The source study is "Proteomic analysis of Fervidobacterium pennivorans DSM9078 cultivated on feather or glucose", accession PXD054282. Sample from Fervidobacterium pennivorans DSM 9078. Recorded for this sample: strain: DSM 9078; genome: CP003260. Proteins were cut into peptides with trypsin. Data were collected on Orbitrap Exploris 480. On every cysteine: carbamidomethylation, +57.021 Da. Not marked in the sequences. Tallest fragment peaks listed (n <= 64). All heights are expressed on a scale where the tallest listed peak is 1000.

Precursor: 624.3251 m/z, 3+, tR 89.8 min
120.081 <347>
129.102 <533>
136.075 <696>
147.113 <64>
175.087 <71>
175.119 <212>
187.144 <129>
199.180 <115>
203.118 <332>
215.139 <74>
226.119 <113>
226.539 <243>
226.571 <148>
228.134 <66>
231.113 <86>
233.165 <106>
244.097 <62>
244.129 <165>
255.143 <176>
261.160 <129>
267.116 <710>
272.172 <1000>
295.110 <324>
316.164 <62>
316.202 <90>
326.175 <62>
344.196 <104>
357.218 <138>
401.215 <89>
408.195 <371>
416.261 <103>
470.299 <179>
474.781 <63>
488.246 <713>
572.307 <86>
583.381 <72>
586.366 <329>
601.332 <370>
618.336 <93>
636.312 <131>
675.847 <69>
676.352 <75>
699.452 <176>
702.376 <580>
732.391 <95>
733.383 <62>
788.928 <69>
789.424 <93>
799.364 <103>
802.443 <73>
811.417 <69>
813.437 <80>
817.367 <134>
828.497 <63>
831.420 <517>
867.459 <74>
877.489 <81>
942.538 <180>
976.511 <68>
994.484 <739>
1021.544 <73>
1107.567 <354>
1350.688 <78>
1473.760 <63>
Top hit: M(ox)FILDKLYETISEPR, probability 99%
Molecular formula: C85H135N19O26S
Explained intensity: 70%
Bonds covered: 13 of 14
Source protein: Polyribonucleotide nucleotidyltransferase (pnp, H9U9Z9)
Residues the ladder does not order: M1-F2
Peak assignments: 120.081: imm(F), 136.075: imm(Y), 175.119: y_1, 187.144: int. TI-28, 215.139: int. TI, 231.113: b_2-64, 233.165: int. FI-28, 244.129: int. DK, 255.143: y_2-17, 261.160: int. FI, 267.116: a_2, 272.172: y_2, 295.110: b_2, 344.196: b_3-64, 401.215: y_3, 408.195: b_3, 470.299: int. ILDK, 488.246: y_4, 572.307: b_5-64, 601.332: y_5, 618.336: y_10^2+, 636.312: b_5, 675.847: y_11^2+, 676.352: y_11^2+ 13C, 702.376: y_6, 732.391: y_12^2+, 788.928: y_13^2+, 789.424: y_13^2+ 13C, 831.420: y_7, 877.489: b_7, 994.484: y_8, 1107.567: y_9, 1350.688: y_11